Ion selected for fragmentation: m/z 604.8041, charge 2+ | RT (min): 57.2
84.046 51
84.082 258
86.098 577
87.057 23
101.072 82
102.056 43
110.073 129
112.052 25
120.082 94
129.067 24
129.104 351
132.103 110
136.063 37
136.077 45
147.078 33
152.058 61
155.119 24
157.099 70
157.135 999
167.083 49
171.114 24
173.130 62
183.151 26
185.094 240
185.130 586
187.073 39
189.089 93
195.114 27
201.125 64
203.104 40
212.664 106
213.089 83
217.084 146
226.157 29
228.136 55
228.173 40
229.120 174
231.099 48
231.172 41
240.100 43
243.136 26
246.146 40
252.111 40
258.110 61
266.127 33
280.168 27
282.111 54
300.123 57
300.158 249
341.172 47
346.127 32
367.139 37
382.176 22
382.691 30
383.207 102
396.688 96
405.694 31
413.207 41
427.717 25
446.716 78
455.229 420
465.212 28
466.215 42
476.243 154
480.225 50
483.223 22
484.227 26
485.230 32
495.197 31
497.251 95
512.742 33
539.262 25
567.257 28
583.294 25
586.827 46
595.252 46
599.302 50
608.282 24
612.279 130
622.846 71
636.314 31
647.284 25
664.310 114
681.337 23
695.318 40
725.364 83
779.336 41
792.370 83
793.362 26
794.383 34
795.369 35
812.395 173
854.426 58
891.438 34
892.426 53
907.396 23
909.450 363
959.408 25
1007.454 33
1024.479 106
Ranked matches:
1. ALDPSLDNHQV [99%]
Modifications: none
Theoretical neutral mass: 1207.5833 Da
Precursor error: +8.5 ppm
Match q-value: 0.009
Residues whose order the peaks leave open: A1-L2, Q10-V11
Identified fragments: 157.135: a2; 185.130: b2; 86.098: imm(L/I); 455.229: y8++; 909.450: y8; 300.158: b3; 185.094: PS internal; 229.120: y2-NH3; 812.395: y7; 612.279: y5; 110.073: imm(H); 664.310: PSLDNH internal; 1024.479: y9; 383.207: y3; 497.251: y4; 213.089: DP internal; 725.364: y6; 101.072: imm(Q); 446.716: y8-NH3++; 157.099: PS-CO internal; 201.125: SL internal; 173.130: SL-CO internal; 300.123: DPS internal; 228.136: y2-H2O; 282.111: DPS-H2O internal; 892.426: y8-NH3; 84.046: imm(Q-NH3); 480.225: y4-NH3; 167.083: PS-H2O internal; 595.252: y5-NH3; 413.207: LDPS internal; 246.146: y2; 252.111: NH internal; 367.139: DNH internal; 795.369: y7-NH3; 891.438: y8-H2O; 794.383: y7-H2O; 512.742: y9++; 1007.454: y9-NH3; 266.127: HQ internal; 495.197: DNHQ internal; 87.057: imm(N)

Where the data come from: Source species: Homo sapiens. The samples were not digested with a protease. Fragmentation by HCD; spectra measured on Q Exactive HF.